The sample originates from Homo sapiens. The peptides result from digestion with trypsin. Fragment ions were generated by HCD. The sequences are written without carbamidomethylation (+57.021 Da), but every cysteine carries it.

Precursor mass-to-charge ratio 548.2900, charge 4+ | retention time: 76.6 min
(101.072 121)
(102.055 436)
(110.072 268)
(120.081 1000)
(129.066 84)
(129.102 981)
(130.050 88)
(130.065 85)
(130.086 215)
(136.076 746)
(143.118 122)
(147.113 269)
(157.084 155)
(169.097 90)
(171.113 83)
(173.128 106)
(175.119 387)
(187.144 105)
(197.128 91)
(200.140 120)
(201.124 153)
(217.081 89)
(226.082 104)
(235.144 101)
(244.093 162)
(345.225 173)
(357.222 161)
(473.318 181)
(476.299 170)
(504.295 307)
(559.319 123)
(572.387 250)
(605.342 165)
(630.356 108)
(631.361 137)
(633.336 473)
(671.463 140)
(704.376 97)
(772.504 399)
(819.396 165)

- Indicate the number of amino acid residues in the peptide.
  It has 19 residues.

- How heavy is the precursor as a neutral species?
  Applying (m/z − 1.00728) × 4 yields 2189.131 Da.

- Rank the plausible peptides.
  RVTFEADENENITVVKGIR (0.90)

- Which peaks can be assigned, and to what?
  175.119 is y1, 345.225 is y3, 473.318 is y4, 572.387 is y5, 671.463 is y6, 772.504 is y7, 357.222 is b3, 504.295 is b4, 633.336 is b5, 704.376 is b6, 819.396 is b7, 120.081 is b2-17^2+, 476.299 is a4, 605.342 is a5, 143.118 is internal GI-28, 171.113 is internal GI, 173.128 is internal VT-28, 201.124 is internal VT, 226.082 is internal EN-18, 244.093 is internal EN, 102.055 is Imm-E

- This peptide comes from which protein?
  MICOS complex subunit MIC19 (CHCHD3, Q9NX63), residues 9 to 27.

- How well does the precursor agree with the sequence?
  The error is -6.0 ppm relative to the theoretical m/z of 548.2933.

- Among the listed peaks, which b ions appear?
  b3, b4, b5, b6 and b7.

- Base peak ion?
  The peak at m/z 120.081 comes from b2-17^2+, that is, the first 2 residues (RV), charge 2+ after loss of ammonia.